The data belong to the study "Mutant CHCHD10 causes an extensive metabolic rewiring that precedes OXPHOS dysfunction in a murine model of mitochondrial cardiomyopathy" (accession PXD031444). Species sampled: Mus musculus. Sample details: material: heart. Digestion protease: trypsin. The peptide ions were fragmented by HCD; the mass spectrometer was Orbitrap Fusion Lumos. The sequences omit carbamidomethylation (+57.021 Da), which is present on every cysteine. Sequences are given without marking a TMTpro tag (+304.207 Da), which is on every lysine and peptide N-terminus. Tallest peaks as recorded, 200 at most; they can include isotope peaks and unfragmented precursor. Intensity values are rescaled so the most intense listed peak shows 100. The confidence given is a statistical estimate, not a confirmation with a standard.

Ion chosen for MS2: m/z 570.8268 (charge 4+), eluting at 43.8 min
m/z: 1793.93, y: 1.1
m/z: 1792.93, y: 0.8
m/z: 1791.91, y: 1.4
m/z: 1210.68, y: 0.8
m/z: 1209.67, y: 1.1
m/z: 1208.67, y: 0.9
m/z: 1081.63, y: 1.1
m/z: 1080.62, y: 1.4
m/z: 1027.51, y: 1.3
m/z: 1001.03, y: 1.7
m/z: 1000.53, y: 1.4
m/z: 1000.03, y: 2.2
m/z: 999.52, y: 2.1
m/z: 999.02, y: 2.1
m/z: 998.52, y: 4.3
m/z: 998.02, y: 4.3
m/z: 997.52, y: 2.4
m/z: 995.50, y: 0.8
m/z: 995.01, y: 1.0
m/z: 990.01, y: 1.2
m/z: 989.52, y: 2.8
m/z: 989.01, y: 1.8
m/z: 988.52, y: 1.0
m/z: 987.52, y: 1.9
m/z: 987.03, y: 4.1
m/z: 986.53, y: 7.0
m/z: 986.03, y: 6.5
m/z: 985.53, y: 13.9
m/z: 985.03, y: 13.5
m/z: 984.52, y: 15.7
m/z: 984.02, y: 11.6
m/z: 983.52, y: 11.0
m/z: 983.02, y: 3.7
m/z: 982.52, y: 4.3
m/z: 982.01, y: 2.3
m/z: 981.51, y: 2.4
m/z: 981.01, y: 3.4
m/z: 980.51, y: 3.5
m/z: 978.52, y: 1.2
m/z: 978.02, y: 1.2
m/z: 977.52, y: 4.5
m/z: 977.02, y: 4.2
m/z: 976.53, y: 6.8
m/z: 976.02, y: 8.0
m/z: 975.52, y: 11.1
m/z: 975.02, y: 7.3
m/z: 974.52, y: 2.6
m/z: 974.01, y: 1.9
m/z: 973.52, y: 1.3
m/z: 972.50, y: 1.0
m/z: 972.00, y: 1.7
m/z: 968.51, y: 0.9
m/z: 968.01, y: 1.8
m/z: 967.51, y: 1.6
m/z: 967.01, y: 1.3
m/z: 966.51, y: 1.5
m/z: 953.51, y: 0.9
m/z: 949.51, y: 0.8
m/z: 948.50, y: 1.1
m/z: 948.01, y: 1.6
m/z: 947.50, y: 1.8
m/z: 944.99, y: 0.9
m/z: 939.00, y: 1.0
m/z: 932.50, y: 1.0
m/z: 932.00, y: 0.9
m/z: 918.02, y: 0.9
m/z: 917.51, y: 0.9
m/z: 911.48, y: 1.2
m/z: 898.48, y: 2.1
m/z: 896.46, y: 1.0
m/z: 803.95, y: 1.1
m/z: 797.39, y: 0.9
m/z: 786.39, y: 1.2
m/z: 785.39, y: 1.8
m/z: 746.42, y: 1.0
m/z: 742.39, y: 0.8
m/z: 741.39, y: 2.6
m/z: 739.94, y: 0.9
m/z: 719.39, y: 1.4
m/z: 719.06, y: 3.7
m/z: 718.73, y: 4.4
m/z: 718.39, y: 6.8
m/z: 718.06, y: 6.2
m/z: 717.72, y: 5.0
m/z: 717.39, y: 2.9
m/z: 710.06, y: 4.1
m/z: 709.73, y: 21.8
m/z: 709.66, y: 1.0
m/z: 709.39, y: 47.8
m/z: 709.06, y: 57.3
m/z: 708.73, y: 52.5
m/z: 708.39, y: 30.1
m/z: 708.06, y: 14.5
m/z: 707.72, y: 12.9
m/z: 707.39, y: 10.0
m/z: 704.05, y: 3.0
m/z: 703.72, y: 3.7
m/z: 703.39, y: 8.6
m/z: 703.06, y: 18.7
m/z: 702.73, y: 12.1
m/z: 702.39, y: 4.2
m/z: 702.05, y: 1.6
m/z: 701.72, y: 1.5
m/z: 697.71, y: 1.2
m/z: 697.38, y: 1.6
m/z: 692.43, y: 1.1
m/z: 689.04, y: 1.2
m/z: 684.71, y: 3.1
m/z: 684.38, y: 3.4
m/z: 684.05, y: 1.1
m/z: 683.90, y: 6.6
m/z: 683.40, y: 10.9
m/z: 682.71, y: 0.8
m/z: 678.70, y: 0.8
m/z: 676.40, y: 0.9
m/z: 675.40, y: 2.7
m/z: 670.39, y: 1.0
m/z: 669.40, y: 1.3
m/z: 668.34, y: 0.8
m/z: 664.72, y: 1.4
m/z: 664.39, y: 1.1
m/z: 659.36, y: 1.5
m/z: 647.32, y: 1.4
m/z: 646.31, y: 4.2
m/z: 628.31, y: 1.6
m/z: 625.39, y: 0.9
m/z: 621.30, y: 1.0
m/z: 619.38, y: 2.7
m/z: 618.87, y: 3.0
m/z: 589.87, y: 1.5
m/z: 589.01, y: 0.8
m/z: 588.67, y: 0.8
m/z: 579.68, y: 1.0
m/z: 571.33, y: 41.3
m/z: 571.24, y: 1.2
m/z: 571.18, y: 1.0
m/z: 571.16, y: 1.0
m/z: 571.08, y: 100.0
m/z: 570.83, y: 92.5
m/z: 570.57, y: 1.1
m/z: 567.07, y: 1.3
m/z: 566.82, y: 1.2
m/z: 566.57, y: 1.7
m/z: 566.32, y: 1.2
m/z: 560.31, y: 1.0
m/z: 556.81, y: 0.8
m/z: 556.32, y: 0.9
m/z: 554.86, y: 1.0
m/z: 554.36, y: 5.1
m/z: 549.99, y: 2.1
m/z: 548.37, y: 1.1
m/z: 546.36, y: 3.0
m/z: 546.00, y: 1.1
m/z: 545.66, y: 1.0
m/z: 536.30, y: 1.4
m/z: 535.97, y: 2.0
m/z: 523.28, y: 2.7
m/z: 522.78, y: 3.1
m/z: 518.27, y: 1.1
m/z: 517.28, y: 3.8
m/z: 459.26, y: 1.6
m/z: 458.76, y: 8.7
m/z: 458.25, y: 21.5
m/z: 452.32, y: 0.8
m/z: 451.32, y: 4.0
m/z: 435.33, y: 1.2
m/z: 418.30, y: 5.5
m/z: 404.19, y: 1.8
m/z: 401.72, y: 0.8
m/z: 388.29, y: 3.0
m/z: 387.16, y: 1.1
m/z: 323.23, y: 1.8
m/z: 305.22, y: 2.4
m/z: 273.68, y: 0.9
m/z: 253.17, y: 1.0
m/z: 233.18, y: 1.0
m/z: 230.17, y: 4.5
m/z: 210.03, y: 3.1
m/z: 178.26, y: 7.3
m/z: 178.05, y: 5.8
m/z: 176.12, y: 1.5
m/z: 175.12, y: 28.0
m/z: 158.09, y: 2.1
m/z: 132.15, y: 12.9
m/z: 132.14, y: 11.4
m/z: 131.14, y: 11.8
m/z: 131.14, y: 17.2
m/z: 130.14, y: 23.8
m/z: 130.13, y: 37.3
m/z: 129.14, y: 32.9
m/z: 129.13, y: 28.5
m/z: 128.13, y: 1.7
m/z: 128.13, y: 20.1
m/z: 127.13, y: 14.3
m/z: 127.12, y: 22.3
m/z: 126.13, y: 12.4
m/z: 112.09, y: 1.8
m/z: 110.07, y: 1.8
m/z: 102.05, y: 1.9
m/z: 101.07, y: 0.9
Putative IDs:
  LQEKEELRELNDR - almost certain
Modifications: only the fixed ones
Formula: C85[13C]14H168N24[15N]4O32
Calculated monoisotopic mass: 2279.2731 Da
Precursor error: +2.2 ppm
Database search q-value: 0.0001
Order taken from the database: none
Interpreted peaks:
101.07 → immonium Q
102.05 → immonium E
112.09 → immonium R-NH3
126.13 → reporter
127.12 → reporter
127.13 → reporter
128.13 → reporter
128.13 → reporter
129.13 → reporter
129.14 → reporter
130.13 → reporter
130.14 → reporter
131.14 → reporter
131.14 → reporter
132.14 → reporter
132.15 → reporter
158.09 → y(1)-NH3
175.12 → y(1)
176.12 → y(1) 13C
305.22 → whole tag
387.16 → y(3)-NH3
401.72 → y(6)^2
404.19 → y(3)
418.30 → b(1)
458.25 → y(7)^2
458.76 → y(7)^2 13C
459.26 → y(7)^2 13C2
517.28 → y(4)
518.27 → y(4) 13C
522.78 → y(8)^2
523.28 → y(8)^2 13C
535.97 → y(10)^3
536.30 → y(10)^3 13C
545.66 → b(8)^3
546.00 → b(8)^3 13C
546.36 → b(2)
554.36 → b(4)^2
554.86 → b(4)^2 13C
566.32 → p-H2O^4
566.57 → p-NH3^4
566.82 → p-NH3^4 13C
567.07 → p-NH3^4 13C2
570.83 → p^4
571.08 → p^4 13C
588.67 → b(9)^3
589.01 → b(9)^3 13C
618.87 → b(5)^2
619.38 → b(5)^2 13C
628.31 → y(5)-H2O
646.31 → y(5)
647.32 → y(5) 13C
664.39 → b(11)^3
664.72 → b(11)^3 13C
675.40 → b(3)
676.40 → b(3) 13C
683.40 → b(6)^2
683.90 → b(6)^2 13C
702.73 → b(12)^3
703.06 → b(12)^3 13C
703.39 → b(12)^3 13C2
703.72 → b(12)^3 13C3
739.94 → b(7)^2
785.39 → y(6)-NH3
786.39 → y(6)-NH3 13C
898.48 → y(7)-NH3
932.00 → y(12)^2
932.50 → y(12)^2 13C
1027.51 → y(8)-NH3